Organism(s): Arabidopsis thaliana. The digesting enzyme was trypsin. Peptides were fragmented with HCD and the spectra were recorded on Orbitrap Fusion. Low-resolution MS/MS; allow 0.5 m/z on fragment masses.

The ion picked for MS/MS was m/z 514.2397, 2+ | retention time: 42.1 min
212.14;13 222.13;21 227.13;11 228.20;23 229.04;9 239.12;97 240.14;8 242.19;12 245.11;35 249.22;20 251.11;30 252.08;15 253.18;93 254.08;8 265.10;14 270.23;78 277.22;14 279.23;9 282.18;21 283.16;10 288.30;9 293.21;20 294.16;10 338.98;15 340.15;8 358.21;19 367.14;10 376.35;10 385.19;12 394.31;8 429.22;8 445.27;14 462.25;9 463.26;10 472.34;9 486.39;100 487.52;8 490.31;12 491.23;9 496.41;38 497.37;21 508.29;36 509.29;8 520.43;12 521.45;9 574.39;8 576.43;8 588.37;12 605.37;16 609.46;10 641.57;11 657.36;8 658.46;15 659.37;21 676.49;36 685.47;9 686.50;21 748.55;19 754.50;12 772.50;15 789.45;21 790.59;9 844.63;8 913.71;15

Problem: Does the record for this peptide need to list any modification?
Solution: No, none to report.

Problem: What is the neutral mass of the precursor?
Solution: The neutral mass is 1026.465 Da, from (m/z − 1.00728) × 2.

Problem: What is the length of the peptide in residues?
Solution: Residue count: 9.

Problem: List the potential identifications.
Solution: YETNPALYG [near certain, 99%]

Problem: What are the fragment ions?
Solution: 239.12 is y2 | 508.29 is b4 | 676.49 is b6 | 659.37 is b6-NH3 | 789.45 is b7 | 293.21 is b2 | 605.37 is b5 | 658.46 is b6-H2O | 265.10 is a2 | 490.31 is b4-H2O | 520.43 is y5 | 790.59 is b7 M+1 | 394.31 is b3 | 509.29 is b4 M+1